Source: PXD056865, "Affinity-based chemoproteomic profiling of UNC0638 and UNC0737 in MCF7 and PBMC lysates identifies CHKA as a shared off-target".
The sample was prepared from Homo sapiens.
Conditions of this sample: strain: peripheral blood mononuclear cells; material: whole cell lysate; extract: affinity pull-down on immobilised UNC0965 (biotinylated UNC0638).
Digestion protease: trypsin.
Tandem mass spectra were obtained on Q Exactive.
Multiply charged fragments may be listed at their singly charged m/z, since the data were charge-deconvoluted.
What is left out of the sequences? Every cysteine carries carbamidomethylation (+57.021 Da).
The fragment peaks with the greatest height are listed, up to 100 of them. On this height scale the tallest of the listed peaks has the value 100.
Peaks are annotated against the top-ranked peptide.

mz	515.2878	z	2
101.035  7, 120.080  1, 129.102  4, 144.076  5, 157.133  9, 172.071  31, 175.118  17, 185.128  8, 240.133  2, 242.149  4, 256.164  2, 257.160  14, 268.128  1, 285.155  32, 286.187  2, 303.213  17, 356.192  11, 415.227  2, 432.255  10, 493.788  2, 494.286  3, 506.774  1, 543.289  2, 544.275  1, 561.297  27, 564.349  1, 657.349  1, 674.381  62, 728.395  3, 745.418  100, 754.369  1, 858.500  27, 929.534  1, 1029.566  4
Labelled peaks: y6 (745.42), y5 (674.38), b3 (285.16), b2 (172.07), y4 (561.30), y7 (858.50), y2 (303.21), y1 (175.12), a3 (257.16), b4 (356.19), y3 (432.26), AL-CO internal (157.13), AL internal (185.13), b1 (101.04), a2 (144.08), precursor (1029.57), y6-NH3 (728.40), y3-NH3 (415.23), y4-H2O (543.29), y2-NH3 (286.19), ALA internal (256.16), y8 (929.53), y5-NH3 (657.35), y4-NH3 (544.28), precursor-NH3++ (506.77)
First choice: [Carbamyl]-GALALEEKR
ID confidence: 90%
Chemical formula: C43H76N14O15
Monoisotopic mass: 1028.5615 Da
Source protein: Myosin-9 (MYH9, P35579)
Residues: 1717-1725
Organism: Homo sapiens
Measured neutral mass: 1028.561 Da